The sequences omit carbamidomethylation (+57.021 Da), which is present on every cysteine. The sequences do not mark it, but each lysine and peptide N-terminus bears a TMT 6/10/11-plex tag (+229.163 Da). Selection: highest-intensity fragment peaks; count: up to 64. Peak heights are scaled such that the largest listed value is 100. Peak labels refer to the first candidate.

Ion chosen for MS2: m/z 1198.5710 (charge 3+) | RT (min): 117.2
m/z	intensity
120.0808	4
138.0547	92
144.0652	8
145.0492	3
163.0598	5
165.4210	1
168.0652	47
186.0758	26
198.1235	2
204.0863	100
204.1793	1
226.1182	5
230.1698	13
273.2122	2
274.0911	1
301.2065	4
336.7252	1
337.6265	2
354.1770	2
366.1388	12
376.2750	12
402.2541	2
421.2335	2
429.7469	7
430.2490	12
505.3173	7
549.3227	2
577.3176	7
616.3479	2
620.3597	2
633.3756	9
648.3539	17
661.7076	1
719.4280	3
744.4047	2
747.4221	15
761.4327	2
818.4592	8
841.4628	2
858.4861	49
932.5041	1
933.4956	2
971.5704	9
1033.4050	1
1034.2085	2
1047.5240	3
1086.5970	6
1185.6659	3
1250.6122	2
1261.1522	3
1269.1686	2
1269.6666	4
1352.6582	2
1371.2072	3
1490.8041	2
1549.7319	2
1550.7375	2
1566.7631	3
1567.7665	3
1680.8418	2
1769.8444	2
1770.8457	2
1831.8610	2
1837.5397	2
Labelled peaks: none
Top hit: no reliable match
Precursor neutral mass: 3592.691 Da

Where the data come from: Sample organism: Mus musculus. The sample: material: primary lung fibroblasts; tmt channels: control, hypoosmotic, hyperosmotic, low temperature, high temperature (duplicates) mixed in one run. Proteolysis was carried out with trypsin. The fragmentation method was HCD, and the measurements were made on Q Exactive.